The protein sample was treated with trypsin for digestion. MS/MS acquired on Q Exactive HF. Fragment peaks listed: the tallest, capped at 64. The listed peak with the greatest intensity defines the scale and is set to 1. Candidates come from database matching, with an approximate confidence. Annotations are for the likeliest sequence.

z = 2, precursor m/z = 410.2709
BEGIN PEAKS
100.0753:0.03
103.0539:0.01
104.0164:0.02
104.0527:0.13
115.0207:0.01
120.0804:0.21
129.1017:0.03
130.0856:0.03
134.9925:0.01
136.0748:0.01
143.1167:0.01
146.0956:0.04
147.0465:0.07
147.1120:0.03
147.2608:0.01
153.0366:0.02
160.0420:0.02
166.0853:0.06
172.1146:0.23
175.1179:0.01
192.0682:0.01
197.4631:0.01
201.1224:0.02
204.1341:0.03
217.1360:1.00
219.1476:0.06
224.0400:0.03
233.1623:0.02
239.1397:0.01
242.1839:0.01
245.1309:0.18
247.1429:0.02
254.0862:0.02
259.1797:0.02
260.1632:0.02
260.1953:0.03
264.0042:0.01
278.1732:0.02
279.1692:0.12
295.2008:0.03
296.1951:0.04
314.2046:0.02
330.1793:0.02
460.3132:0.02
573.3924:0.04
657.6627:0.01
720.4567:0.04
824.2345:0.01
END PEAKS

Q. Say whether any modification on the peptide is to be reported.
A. No.

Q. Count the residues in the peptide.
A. Its length is 7 residues.

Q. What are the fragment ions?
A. y1 +K at 147.1120 | y2 +L at 260.1953 | y4 +SL at 460.3132 | y5 +L at 573.3924 | y6 +F at 720.4567 | b2 +VF at 247.1429 | y1-18 at 129.1017 | y1-17 at 130.0856 | y2-18 at 242.1839 | a2 at 219.1476 | imm(F) at 120.0804

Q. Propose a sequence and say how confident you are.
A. VFLSLLK [near certain]

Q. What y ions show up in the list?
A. y1, y2, y4, y5 and y6.

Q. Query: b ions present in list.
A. b2.

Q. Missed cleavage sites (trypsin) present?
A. None present.

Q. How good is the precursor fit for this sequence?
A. The calculated m/z is 410.2706, so the error is +0.8 ppm.